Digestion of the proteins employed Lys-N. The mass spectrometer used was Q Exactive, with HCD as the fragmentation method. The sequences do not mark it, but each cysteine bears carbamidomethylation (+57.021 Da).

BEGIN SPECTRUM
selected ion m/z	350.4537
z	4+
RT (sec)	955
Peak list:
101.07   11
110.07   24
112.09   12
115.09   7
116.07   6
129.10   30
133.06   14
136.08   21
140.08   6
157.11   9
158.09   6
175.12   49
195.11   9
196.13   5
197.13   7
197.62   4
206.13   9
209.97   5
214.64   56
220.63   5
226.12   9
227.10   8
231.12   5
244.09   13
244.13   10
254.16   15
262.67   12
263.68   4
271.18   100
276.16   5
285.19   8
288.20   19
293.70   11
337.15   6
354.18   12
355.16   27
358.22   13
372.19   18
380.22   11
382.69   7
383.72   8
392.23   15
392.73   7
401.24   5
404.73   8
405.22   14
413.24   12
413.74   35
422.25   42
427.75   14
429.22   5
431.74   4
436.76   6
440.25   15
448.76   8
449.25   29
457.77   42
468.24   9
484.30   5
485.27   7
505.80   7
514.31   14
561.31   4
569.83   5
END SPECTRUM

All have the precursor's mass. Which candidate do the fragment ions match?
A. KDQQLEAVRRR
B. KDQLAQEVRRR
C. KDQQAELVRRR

B

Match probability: 99%
Peaks accounted for:
175.12: y1
457.77: y7++
422.25: y6++
413.74: y6-NH3++
449.25: y7-NH3++
355.16: b3-NH3
372.19: b3
514.31: y8++
358.22: y5++
244.09: internal-DQ
112.09: immonium R-NH3
354.18: b3-H2O
413.24: y6-H2O++
293.70: y4++
101.07: immonium Q
244.13: b2
226.12: b2-H2O
468.24: b4-NH3
157.11: y1-H2O
448.76: y7-H2O++
285.19: y4-NH3++
227.10: b2-NH3
485.27: b4
505.80: y8-NH3++
158.09: y1-NH3
569.83: y9-NH3++
196.13: y4+++